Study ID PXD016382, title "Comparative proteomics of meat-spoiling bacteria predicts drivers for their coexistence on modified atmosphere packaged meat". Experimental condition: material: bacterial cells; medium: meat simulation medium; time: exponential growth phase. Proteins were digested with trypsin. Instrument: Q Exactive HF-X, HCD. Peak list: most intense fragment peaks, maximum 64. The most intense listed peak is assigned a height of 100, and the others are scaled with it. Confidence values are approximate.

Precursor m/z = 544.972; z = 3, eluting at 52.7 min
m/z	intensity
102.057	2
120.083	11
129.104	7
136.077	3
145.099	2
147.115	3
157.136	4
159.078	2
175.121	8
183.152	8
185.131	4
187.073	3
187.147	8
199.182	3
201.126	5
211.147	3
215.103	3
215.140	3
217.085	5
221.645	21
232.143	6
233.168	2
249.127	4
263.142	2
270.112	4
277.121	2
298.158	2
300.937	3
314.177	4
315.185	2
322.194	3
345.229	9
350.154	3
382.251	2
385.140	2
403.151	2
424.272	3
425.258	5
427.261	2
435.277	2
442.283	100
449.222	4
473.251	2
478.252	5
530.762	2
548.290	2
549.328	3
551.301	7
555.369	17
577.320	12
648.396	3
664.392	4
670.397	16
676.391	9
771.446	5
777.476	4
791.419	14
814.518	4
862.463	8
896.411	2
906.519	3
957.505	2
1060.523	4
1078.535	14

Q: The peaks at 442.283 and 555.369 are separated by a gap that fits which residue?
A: Observed 113.086, residue mass 113.084, matched to leucine or isoleucine (L/I).

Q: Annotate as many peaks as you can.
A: {"y1": 175.121, "y2": 232.143, "y3": 345.229, "y4": 442.283, "y4(2+)": 221.645, "y5": 555.369, "y6": 670.397, "y7": 771.446, "y9": 957.505, "b2": 315.185, "b3": 478.252, "b4": 577.320, "b5": 676.391, "b6": 791.419, "b7": 862.463, "b9": 1078.535, "y4-H2O": 424.272, "y4-NH3": 425.258, "b2-NH3": 298.158, "b8-H2O(2+)": 473.251, "b9-H2O": 1060.523, "b9-H2O(2+)": 530.762, "a4": 549.328, "a5": 648.396, "int. DA-CO": 159.078, "int. IP-CO": 183.152, "int. DA": 187.073, "int. IP": 211.147, "int. TD": 217.085, "int. YV": 263.142, "int. WY": 350.154, "int. DATD": 403.151, "int. WYV": 449.222, "int. WYVV": 548.290, "imm. Y": 136.077}

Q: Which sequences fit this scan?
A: KWYVVDATDIPLGR (99%)
Apparently also in the isolation window: ALELIGVGYR (2+), giving b2 185.131, b3 314.177, b4 427.261, y5 551.301, y7 777.476, y8 906.519